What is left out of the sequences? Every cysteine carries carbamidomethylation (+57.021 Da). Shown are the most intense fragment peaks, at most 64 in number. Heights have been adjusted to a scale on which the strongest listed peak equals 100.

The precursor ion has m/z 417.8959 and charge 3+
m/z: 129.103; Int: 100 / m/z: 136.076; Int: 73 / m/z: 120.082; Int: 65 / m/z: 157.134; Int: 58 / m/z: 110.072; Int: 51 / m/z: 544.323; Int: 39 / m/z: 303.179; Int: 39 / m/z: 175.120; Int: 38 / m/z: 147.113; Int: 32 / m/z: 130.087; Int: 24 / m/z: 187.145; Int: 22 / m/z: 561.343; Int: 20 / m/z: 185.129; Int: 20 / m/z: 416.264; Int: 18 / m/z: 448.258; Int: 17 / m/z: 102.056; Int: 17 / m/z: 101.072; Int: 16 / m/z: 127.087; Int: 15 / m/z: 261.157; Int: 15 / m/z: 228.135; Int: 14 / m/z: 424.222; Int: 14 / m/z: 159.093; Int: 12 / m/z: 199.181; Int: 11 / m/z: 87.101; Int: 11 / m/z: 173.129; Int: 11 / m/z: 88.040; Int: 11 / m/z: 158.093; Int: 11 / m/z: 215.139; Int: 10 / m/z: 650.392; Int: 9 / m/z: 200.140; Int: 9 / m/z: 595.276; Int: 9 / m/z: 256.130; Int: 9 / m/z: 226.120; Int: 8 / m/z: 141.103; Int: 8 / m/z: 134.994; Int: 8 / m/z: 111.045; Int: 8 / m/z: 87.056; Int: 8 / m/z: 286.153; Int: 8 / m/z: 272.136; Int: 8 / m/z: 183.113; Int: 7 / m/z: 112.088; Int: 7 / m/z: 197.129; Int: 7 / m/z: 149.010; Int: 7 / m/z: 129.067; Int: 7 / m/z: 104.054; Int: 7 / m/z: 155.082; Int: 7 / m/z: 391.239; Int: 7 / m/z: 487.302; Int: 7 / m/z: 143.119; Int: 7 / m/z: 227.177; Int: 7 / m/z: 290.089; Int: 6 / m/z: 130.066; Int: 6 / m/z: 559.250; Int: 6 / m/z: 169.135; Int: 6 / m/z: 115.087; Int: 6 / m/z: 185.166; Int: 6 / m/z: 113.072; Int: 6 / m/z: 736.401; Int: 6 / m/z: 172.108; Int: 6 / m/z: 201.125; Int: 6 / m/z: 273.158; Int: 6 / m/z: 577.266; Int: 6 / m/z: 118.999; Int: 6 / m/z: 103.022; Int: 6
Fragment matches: imm(D) 88.04; imm(R-NH3) 112.09; imm(Y) 136.08; y1-NH3 158.09; y1 175.12; y3-NH3 286.15; y3 303.18; y4 416.26; y5 487.30; y6 544.32; b5-H2O 577.27; b5 595.28
Peptide call: KYDSTIGALGAR
How sure: secure, 99%
Mods: none | Calculated mass: 1250.6619 Da | Backbone bonds with an ion: 6 of 11 | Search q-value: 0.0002 | Measured neutral mass: 1250.666 Da | Stretches of unproven order: K1-T5, G10-A11

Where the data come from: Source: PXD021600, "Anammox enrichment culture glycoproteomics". Organisms in this study: Candidatus Kuenenia stuttgartensis and Candidatus Brocadia sapporoensis. Recorded for this sample: material: enrichment culture biomass. enzyme=trypsin. The instrument in this experiment was Q Exactive; ions were fragmented by HCD.